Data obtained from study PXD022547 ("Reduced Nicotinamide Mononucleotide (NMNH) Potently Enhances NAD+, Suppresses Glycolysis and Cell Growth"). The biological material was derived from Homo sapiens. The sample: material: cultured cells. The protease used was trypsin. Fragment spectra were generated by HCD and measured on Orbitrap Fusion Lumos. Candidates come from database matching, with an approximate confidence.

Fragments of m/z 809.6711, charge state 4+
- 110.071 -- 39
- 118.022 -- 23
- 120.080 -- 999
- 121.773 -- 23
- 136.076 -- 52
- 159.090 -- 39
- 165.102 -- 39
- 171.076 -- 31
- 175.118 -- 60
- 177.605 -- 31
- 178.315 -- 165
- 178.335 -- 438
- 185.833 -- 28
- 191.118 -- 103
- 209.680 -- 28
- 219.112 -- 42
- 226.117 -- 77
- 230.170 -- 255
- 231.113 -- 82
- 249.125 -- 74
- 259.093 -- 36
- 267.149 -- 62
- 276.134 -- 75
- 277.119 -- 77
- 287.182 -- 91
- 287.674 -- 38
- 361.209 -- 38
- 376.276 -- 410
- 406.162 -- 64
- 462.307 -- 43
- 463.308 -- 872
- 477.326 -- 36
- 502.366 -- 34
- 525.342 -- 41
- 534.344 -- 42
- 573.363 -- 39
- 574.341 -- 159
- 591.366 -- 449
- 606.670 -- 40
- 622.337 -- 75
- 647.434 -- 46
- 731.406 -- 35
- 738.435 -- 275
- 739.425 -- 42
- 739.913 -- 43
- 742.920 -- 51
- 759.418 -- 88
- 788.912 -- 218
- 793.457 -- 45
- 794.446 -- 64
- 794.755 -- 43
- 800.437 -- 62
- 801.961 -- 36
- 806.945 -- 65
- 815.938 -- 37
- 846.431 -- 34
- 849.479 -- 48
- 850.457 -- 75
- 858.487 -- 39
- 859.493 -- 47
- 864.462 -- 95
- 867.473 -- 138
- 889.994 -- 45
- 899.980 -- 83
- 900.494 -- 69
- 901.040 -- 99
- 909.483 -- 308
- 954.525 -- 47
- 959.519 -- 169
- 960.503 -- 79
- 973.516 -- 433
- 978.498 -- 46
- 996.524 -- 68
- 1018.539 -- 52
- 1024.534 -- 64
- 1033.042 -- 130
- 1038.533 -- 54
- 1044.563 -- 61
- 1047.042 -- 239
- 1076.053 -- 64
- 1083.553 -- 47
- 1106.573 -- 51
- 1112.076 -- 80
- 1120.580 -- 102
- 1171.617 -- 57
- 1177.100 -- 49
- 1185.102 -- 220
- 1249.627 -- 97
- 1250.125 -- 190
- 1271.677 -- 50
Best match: FADEGTVVK(+229.16)REDIQQFFEEFQSK(+229.16)
Match confidence: 0.99
Elemental formula: C141[13C]8H225N33[15N]2O45
Calculated mass: 3234.6603 Da
Precursor mass error: -1.5 ppm
Share of listed intensity explained: 64%
Backbone bonds with an ion: 12 of 22
Source protein: Putative E3 ubiquitin-protein ligase UBR7 (UBR7, Q8N806)
Protein's organism: Homo sapiens
Precursor neutral mass: 3234.655 Da
Residues whose order the peaks leave open: F1-A2, D3-E11, I13-Q14
Assigned peaks:
376.276	y1
463.308	y2
591.366	y3
738.435	y4
867.473	y5
996.524	y6
219.112	b2
731.406	b11++
788.912	b12++
909.483	b14++
973.516	b15++
1047.042	b16++
1120.580	b17++
1185.102	b18++
1249.627	b19++
573.363	y3-H2O
574.341	y3-NH3
287.182	y3-H2O++
287.674	y3-NH3++
361.209	y4-NH3++
850.457	y5-NH3
978.498	y6-H2O
1038.533	b16-NH3++
1112.076	b17-NH3++
191.118	a2
249.125	int FE-CO
259.093	int EE
276.134	int QF
277.119	int FE
406.162	int FEE
120.080	imm. F
230.170	intact tag
1250.125	b19++ M+1